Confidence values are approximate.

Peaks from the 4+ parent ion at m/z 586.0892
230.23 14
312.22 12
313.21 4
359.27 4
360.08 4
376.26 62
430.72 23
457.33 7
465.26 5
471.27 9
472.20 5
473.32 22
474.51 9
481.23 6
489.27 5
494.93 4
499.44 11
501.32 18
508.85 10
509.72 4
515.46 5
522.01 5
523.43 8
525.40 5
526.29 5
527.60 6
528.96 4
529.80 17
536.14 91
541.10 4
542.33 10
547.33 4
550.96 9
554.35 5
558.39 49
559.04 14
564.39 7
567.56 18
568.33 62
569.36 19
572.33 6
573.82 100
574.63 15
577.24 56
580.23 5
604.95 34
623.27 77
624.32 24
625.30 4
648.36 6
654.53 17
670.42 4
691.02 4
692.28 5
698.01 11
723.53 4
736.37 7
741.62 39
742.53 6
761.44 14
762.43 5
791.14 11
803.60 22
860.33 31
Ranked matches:
#1 (+229.16)-FLSAIVSSVDK(+229.16)IPYGMR, 99%
Modifications: a TMT 6/10/11-plex tag on the N-terminus and a TMT 6/10/11-plex tag on K11; Molecular formula: C102[13C]8H179N23[15N]2O28S; Calculated mass: 2340.3281 Da; Mass error: -0.2 ppm; Explained intensity: 43%; From protein: Ras GTPase-activating-like protein IQGAP1 (IQGAP1, P46940); Position in protein: 1145-1161; Organism: Homo sapiens; Order not fixed by the main ion series: F1-S3, D10-K11, Y14-R17
Marked peaks:
  312.22 y5 2+
  430.72 b6 2+ or y9-H2O 3+
  508.85 b8-H2O 2+
  526.29 y4
  558.39 b9-H2O 2+
  567.56 b9 2+
  577.24 b3
  604.95 y8 2+
  623.27 y5
  624.32 y5 isotope
  648.36 b4
  654.53 y9 2+
  698.01 y10 2+
  736.37 y6
  741.62 y11 2+
  761.44 b5
  762.43 b5 isotope
  791.14 y12 2+
  803.60 b11 2+
  860.33 b12 2+ or b6

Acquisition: The sample derives from Homo sapiens. The proteins had been digested by trypsin. Instrument used: Orbitrap Fusion Lumos. Fragmentation used: CID. Fragment tolerance: 0.5 m/z.